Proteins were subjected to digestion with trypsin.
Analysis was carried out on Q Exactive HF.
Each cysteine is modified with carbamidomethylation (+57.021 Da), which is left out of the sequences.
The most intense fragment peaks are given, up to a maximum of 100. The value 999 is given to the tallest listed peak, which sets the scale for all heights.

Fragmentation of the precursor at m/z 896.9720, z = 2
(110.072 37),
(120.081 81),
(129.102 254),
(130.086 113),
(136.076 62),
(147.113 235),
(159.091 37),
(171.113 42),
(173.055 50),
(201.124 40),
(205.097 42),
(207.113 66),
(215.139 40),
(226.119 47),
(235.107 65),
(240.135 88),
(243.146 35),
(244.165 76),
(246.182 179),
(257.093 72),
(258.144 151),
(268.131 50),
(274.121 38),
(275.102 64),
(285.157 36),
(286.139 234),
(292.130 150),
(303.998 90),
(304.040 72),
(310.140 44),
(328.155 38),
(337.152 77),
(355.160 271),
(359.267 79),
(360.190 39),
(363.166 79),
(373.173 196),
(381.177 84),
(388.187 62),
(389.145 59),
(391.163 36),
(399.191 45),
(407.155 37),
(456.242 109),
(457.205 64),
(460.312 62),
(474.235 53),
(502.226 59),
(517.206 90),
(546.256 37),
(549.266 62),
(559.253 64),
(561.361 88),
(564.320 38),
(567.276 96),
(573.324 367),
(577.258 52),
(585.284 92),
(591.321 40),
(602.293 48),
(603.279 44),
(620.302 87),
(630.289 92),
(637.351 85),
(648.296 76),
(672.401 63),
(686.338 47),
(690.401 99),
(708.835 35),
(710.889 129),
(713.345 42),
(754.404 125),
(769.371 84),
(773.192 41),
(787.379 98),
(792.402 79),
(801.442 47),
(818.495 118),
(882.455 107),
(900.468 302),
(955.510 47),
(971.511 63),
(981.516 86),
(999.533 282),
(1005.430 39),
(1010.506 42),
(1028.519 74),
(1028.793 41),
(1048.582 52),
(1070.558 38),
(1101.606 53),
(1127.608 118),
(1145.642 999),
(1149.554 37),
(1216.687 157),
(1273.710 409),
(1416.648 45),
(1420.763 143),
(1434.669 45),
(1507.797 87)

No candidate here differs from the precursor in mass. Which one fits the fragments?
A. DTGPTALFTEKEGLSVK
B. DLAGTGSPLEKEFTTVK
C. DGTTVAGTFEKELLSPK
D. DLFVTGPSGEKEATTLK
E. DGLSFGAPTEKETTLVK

Select E (DGLSFGAPTEKETTLVK). Matched fragment ions of the b and y series: 2 for A, 3 for B, 3 for C, 1 for D and 23 for E.

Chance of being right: 99%
Fragment matches: 147.113: y1 +K | 246.182: y2 +V | 359.267: y3 +L | 460.312: y4 +T | 561.361: y5 +T | 690.401: y6 +E | 818.495: y7 +K | 1048.582: y9 +TE | 1145.642: y10 +P | 573.324: y10(2+) | 1216.687: y11 +A | 1273.710: y12 +G | 637.351: y12(2+) | 1420.763: y13 +F | 710.889: y13(2+) | 1507.797: y14 +S | 754.404: y14(2+) | 173.055: b2 +DG | 286.139: b3 +L | 373.173: b4 +S | 577.258: b6 +FG | 648.296: b7 +A | 1434.669: b14 | 129.102: y1-H2O | 130.086: y1-NH3 | 672.401: y6-H2O | 564.320: y10-H2O(2+) | 268.131: b3-H2O | 355.160: b4-H2O | 502.226: b5-H2O | 559.253: b6-H2O | 630.289: b7-H2O | 1416.648: b14-H2O | 708.835: b14-H2O(2+) | 258.144: a3 | 549.266: a6 | 620.302: a7 | 171.113: int(GL) | 201.124: int(LS) | 205.097: int(FG) | 207.113: int(SF-CO) | 215.139: int(TL) | 226.119: int(GAP) | 235.107: int(SF) | 292.130: int(SFG) | 363.166: int(SFGA) | 456.242: int(PTEK) | 585.284: int(PTEKE) | 686.338: int(PTEKET) | 120.081: imm F